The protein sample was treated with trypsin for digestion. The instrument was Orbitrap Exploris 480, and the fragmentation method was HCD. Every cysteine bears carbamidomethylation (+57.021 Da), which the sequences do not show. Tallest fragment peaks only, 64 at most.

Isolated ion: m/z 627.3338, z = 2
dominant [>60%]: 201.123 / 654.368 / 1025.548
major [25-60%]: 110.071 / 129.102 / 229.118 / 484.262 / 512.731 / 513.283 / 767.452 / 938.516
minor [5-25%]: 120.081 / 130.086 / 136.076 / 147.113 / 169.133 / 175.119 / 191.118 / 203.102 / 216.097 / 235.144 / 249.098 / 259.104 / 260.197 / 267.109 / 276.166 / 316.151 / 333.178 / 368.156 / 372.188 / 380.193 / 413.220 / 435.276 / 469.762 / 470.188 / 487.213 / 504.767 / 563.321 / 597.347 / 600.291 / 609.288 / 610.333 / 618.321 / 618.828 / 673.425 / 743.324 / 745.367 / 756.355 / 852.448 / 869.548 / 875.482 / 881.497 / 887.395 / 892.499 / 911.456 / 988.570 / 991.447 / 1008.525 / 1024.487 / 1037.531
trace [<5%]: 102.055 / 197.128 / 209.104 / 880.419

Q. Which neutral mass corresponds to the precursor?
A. Computed: 1252.653 Da. Method: (m/z − 1.00728) × 2.

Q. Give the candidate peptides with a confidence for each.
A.
1. DISGNIGIAHTR | 99%

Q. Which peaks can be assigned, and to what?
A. y6+ = 654.37, a2+ = 201.12, y10+ = 1025.55, y4+ = 484.26, b2+ = 229.12, y7+ = 767.45, y9+ = 938.52, imm. H = 110.07, y10++ = 513.28, int(SGN) = 259.10, b5+ = 487.21, y5+ = 597.35, y8+ = 881.50, y2+ = 276.17, y10-NH3+ = 1008.53, y1+ = 175.12, y10-NH3++ = 504.77, y9++ = 469.76, b3+ = 316.15, b5-NH3+ = 470.19, int(ISGN) = 372.19, int(AH) = 209.10
Likely also present: TEHMFFEGEK [z=2] - y1+ = 147.11, y3+ = 333.18, b3+ = 368.16, y5+ = 609.29, y6+ = 756.36, y7+ = 887.40